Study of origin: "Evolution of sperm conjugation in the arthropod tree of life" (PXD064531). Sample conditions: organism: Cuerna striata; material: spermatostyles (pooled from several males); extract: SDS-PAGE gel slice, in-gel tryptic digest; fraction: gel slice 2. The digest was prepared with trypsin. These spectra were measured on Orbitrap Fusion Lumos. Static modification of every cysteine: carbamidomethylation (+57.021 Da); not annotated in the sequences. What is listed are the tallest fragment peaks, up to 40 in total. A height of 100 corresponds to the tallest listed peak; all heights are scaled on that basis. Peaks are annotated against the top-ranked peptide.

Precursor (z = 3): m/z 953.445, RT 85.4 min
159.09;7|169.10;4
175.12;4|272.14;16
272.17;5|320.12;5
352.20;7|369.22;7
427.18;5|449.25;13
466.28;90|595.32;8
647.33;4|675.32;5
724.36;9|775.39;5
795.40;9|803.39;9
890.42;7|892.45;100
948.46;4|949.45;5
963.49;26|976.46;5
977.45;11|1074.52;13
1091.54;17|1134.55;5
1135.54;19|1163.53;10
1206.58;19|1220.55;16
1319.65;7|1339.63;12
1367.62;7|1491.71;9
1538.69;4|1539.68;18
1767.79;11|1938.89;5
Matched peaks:
159.09 → immonium W
169.10 → int AP
175.12 → y_1
272.14 → b_2
272.17 → y_2
320.12 → int FGD
352.20 → y_3-NH3
369.22 → y_3
427.18 → int PAEE
449.25 → y_4-NH3
466.28 → y_4
595.32 → y_5
647.33 → a_5
675.32 → b_5
724.36 → y_6
775.39 → a_6
795.40 → y_7
803.39 → b_6
890.42 → b_7
892.45 → y_8
949.45 → a_8
963.49 → y_9
976.46 → y_18-NH3^2
977.45 → b_8
1074.52 → y_10-NH3
1091.54 → y_10
1135.54 → a_9
1163.53 → b_9
1206.58 → y_11
1220.55 → b_10
1319.65 → y_12
1367.62 → b_11
1491.71 → y_14
1539.68 → b_13
1767.79 → b_15
First choice: RN(deam)QQFQSSWGFGDLDQAPAEEPPPR - fairly high
Modified residues: deamidation on N2 | Chemical formula: C125H180N36O42 | Intensity explained: 94% | Cleavages seen: 20 of 24 | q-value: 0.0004 | Neutral mass: 2857.313 Da | Stretches of unproven order: R1-N2, Q3-F5, G12-D13